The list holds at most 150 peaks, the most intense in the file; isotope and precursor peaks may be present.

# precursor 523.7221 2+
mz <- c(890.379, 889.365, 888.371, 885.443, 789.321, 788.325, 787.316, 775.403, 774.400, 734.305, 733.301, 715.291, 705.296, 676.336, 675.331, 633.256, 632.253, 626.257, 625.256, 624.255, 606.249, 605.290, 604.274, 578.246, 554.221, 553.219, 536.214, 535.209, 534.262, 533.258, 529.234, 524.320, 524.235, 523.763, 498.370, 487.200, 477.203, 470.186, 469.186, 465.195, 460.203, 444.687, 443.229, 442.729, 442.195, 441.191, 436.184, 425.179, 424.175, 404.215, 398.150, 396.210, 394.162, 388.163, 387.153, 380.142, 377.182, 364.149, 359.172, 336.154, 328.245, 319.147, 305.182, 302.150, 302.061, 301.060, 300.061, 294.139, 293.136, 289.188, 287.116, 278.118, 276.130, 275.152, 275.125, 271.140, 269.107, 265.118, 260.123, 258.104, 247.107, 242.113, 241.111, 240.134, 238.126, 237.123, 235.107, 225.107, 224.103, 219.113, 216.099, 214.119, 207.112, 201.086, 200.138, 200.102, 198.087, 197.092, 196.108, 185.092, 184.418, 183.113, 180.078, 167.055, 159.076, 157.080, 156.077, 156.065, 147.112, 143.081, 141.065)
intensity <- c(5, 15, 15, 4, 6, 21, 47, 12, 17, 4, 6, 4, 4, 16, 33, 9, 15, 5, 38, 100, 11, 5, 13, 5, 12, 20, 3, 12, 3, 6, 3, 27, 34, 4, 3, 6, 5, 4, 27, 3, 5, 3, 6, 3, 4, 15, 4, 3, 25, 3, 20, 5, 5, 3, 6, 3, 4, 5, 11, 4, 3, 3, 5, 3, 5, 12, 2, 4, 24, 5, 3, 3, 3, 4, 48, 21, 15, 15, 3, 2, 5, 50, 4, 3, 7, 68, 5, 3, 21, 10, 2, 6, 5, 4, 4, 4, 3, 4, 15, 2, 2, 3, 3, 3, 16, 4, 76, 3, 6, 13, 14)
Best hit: GTTYAEMHH, 99%
Precursor error: +0.9 ppm
Matched intensity: 60%
Backbone bonds with an ion: 7 of 8
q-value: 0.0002
Measured neutral mass: 1045.430 Da
Order not shown by the fragments: G1-T2
Assignments:
m/z 624.255: y5+
m/z 156.077: y1+
m/z 237.123: internal TY-CO
m/z 242.113: b3-H2O+
m/z 275.125: y2-H2O+
m/z 787.316: y6+
m/z 625.256: y5+ M+1
m/z 469.186: internal AEMH
m/z 424.175: y3+
m/z 293.136: y2+
m/z 788.325: y6+ M+1
m/z 398.150: internal EMH
m/z 553.219: y4+
m/z 159.076: b2+
m/z 269.107: internal MH
m/z 888.371: y7+
m/z 265.118: internal TY
m/z 141.065: b2-H2O+
m/z 535.209: y4-H2O+
m/z 554.221: y4+ M+1
m/z 606.249: y5-H2O+
m/z 238.126: internal TY-CO M+1
m/z 789.321: y6+ M+2
m/z 207.112: internal YA-CO
m/z 394.162: y6++
m/z 247.107: internal TY-H2O
m/z 364.149: internal YAE
m/z 626.257: y5+ M+2
m/z 235.107: internal YA
m/z 241.111: internal MH-CO
m/z 470.186: internal AEMH M+1
m/z 294.139: y2+ M+1
m/z 201.086: internal AE
m/z 157.080: y1+ M+1
m/z 336.154: internal TYA
m/z 425.179: y3+ M+1
m/z 276.130: y2-H2O+ M+1
m/z 536.214: y4-H2O+ M+1
m/z 465.195: internal TYAE
m/z 444.687: y7++
m/z 260.123: b3+

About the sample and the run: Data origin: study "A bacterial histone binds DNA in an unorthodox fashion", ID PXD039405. Recorded for this sample: organism: Bdellovibrio bacteriovorus; material: cells; extract: whole cell extract; method: Q Exactive, HCD, 120 min gradient. Digestion enzyme: trypsin. Frag. method: HCD.